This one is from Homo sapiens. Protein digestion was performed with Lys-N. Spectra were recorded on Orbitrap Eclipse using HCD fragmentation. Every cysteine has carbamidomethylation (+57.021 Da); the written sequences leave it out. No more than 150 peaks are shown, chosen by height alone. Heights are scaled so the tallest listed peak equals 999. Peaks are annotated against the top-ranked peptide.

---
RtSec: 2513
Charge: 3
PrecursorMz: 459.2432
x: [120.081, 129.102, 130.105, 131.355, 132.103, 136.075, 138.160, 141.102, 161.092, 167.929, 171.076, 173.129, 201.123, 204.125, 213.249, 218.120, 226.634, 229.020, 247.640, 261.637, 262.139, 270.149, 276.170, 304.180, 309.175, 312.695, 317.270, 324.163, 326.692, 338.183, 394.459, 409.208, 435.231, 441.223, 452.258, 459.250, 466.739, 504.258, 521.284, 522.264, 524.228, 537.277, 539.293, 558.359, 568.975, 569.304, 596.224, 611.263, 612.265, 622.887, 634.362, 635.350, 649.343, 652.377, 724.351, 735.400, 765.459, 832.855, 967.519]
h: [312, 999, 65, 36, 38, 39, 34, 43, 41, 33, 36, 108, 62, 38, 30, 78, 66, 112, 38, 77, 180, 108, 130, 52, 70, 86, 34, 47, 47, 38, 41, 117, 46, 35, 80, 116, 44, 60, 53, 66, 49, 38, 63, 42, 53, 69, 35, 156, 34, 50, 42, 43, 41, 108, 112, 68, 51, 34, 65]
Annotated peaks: 262.139 -> y2 +KD; 409.208 -> y3 +F; 611.263 -> y5 +SD; 724.351 -> y6 +I; 452.258 -> b4; 226.634 -> b4^2; 539.293 -> b5 +S; 270.149 -> b5^2; 652.377 -> b6 +L; 326.692 -> b6^2; 765.459 -> b7 +I; 967.519 -> b9 +SD; 435.231 -> b4-NH3; 218.120 -> b4-NH3^2; 521.284 -> b5-H2O; 522.264 -> b5-NH3; 261.637 -> b5-NH3^2; 634.362 -> b6-H2O; 635.350 -> b6-NH3; 173.129 -> internal SL-CO; 201.123 -> internal SL; 276.170 -> internal FK; 338.183 -> internal HSL; 120.081 -> immonium F; 612.265 -> y5 13C
Potential peptides:
#1 KSVHSLISDFKD: high, 99%
Mods: none | Elemental formula: C61H98N16O20 | Theoretical neutral mass: 1374.7143 Da | Precursor mass error: -4.8 ppm | Matched intensity: 46% | Bonds covered: 6 of 11 | From protein: Syntaxin-binding protein 1 (STXBP1, P61764) | Position in protein: 82-93 | Cleavage: one end was not made by the enzyme | Order taken from the database: K1-H4, S8-D9, K11-D12